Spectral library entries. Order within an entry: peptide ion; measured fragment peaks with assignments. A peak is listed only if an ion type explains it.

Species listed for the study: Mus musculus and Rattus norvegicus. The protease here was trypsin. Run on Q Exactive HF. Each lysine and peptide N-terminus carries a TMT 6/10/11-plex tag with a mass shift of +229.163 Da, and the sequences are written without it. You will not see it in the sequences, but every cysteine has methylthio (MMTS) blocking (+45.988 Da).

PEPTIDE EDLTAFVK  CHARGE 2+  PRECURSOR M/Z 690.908
120.080	194	imm F
230.169	999	cleaved tag
331.215	161	a1
359.210	191	b1
376.273	418	y1
474.236	649	b2
475.342	283	y2
587.320	125	b3
622.411	107	y3
670.361	60	b4-H2O
681.902	53	p-H2O^2
688.367	146	b4
693.446	62	y4
759.403	116	b5
794.492	117	y5
906.475	117	b6
907.576	138	y6
1005.544	41	b7
Match probability: 0.99

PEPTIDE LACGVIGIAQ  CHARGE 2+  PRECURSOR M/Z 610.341
143.117	124	int. IG-CO
147.076	706	y1
171.112	40	int. IG
201.086	162	y2-NH3
218.112	492	y2
230.169	667	cleaved tag
315.257	290	a1
343.253	416	b1
386.293	59	a2
414.290	361	b2
535.290	62	a3
563.286	307	b3
592.311	45	a4
620.306	745	b4
691.381	349	a5
719.374	910	b5
832.460	280	b6
889.479	999	b7
974.563	44	a8
1002.559	217	b8
Match probability: 0.90

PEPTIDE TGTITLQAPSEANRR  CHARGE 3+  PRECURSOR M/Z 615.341
112.086	36	imm R-NH3
158.092	97	y1-NH3
175.118	494	y1
230.168	999	cleaved tag
331.216	208	b1
388.237	81	b2
415.215	94	y7^2
445.258	56	y3
461.289	65	a3
489.284	403	b3
516.292	89	y4
574.374	57	a4
602.368	259	b4
609.667	73	p-NH3^3
685.404	92	b5-H2O
703.415	228	b5
816.503	77	b6
1011.490	85	y9-NH3
Match probability: 0.99

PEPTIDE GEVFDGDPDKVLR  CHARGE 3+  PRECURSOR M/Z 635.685
112.087	18	imm R-NH3
120.080	88	imm F
158.092	33	y1-NH3
175.118	174	y1
185.091	23	int. DP-CO
201.122	215	int. EV-CO
213.086	29	int. DP
229.117	26	int. EV
230.169	365	cleaved tag
259.194	29	a1
287.190	42	b1
372.766	160	y4^2
388.237	106	a2
416.231	159	b2
429.336	24	int. KV-CO
457.330	18	int. KV
473.289	22	int. DK
478.805	999	y6^2
487.304	46	a3
515.299	80	b3
564.830	91	y8^2
570.339	33	int. PDK
662.367	38	b4
669.410	21	int. PDKV
745.409	21	y11^2
759.890	19	b10^2
777.392	160	b5
782.490	20	int. PDKVL
809.423	24	b11^2
865.960	22	b12^2
949.441	396	b7
956.600	20	y6
1161.518	23	b9
Match probability: 0.99